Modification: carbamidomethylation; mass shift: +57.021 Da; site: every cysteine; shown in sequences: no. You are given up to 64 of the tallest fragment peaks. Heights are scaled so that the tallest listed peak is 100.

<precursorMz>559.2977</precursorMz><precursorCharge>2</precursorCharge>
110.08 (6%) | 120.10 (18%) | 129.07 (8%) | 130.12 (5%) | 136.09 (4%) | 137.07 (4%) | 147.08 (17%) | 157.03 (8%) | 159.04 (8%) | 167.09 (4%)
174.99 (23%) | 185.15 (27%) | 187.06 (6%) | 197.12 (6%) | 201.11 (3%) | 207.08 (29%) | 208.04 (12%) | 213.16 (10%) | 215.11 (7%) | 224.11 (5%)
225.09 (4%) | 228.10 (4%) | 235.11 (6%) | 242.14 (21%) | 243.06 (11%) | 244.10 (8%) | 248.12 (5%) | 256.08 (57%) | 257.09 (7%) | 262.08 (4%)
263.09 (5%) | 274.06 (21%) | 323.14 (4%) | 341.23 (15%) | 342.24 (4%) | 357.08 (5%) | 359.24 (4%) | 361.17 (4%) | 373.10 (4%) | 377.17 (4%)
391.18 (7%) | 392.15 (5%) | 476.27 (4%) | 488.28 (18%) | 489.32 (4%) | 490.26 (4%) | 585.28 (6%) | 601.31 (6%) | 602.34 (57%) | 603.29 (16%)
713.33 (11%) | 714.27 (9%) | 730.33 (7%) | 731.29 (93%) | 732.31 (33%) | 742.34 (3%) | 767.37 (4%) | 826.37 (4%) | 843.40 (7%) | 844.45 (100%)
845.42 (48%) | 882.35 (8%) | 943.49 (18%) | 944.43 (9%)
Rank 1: SSVLENFVGR[+10.0083], firm, 99%
PTMs: a heavy SILAC label on R10; Molecular formula: C42[13C]6H78N10[15N]4O16; Calculated mass: 1116.5803 Da; Precursor mass error: +0.5 ppm; Explained intensity: 72%; Order not shown by the fragments: none
Assignments: 120.10: imm. F, 147.08: a2, 157.03: b2-H2O, 167.09: y1-H2O, 174.99: b2, 185.15: y1, 224.11: y2-H2O, 242.14: y2, 256.08: b3-H2O, 274.06: b3, 323.14: y3-H2O, 341.23: y3, 359.24: a4, 488.28: y4, 489.32: y4 isotope, 585.28: y5-NH3, 602.34: y5, 603.29: y5 isotope, 713.33: y6-H2O, 731.29: y6, 732.31: y6 isotope, 826.37: y7-H2O, 844.45: y7, 845.42: y7 isotope, 943.49: y8, 944.43: y8 isotope

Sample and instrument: The sample was taken from Homo sapiens. Spectrometer: Orbitrap Fusion. Fragment tolerance: 0.5 m/z.